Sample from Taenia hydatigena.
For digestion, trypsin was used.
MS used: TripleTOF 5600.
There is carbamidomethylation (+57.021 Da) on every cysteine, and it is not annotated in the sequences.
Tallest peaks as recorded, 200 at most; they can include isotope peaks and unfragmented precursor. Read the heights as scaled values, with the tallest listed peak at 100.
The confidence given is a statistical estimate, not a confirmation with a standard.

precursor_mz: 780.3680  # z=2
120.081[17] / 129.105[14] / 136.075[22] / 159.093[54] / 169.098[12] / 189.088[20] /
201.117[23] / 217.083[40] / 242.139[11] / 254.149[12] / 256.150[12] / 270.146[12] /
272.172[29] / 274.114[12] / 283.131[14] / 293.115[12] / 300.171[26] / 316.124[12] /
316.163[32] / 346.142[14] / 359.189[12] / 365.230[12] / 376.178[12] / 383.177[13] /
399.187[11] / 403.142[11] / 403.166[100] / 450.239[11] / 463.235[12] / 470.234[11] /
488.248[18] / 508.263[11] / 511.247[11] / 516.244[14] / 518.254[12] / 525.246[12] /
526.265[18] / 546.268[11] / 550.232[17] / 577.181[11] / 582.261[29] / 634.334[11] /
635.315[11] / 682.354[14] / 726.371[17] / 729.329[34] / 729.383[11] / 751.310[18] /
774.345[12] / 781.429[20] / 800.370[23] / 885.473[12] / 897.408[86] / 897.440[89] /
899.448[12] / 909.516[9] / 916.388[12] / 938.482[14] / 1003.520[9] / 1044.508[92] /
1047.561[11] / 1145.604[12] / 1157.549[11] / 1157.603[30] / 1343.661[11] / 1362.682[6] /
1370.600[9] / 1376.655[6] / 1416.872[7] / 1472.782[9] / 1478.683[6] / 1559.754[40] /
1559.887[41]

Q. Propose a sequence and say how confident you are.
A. SEWIFPAFGCAFK - 99%

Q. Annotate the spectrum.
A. 120.081 imm. F; 159.093 imm. W; 189.088 a2; 217.083 b2; 403.166 b3; 463.235 internal FPAF; 488.248 a4; 516.244 b4; 525.246 y4; 582.261 y5; 729.329 y6; 800.370 y7; 897.440 y8; 1044.508 y9; 1157.603 y10; 1343.661 y11

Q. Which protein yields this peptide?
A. Metallo-beta-lactamase domain-containing protein 1 (TcWFU_004653, A0ABR4Q0W9, Taenia crassiceps), residues 196 to 208 (other genes whose proteins hold it: 1).

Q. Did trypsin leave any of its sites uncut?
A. No, none.